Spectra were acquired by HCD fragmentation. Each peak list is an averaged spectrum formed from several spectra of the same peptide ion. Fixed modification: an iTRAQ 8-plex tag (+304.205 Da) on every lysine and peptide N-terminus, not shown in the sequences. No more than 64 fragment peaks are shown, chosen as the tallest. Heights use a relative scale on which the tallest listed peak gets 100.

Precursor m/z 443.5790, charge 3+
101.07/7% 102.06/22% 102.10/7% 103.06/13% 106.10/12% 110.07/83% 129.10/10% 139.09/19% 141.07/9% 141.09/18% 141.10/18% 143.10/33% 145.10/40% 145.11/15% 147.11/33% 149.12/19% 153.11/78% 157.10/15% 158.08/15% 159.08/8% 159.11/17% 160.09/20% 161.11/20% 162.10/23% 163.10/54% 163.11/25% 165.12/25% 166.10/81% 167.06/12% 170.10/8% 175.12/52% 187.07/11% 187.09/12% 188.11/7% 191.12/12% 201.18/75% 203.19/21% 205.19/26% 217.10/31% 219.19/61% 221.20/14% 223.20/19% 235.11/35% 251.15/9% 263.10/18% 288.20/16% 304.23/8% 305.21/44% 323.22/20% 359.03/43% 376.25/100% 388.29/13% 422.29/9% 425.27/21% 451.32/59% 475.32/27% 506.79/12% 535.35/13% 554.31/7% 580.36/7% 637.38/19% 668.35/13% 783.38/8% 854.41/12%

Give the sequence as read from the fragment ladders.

The precursor m/z of 443.5790 at charge 3+ translates to a neutral mass of 1327.715 Da.

y series, read from the C-terminus, starting from water plus a proton (19.018):
y1 175.12: +156.10 = R
y2 288.20: +113.08 = L/I
y3 425.27: +137.07 = H
y4 554.31: +129.04 = E
y5 668.35: +114.04 = N
y6 783.38: +115.03 = D
y7 854.41: +71.03 = A
Whole peptide (MH+) minus the last y ion: 474.31 = a gap consistent with A + V, or G + L/I, after taking off the terminal +304.21

The b-ion series, read from the N-terminus, with a start of 1.007 (one proton):
b1 376.25: +375.24 = A with the terminal +304.21
b2 475.32: +99.07 = V

Result: AVADNEHLR, 1327.715 Da (calculated). The mass differences alone cannot distinguish L from I.

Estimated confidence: 99%
Ions assigned:
102.06	imm(E)
110.07	imm(H)
175.12	y_1+
288.20	y_2+
305.21	cleaved tag
376.25	b_1+
425.27	y_3+
475.32	b_2+
554.31	y_4+
668.35	y_5+
783.38	y_6+
854.41	y_7+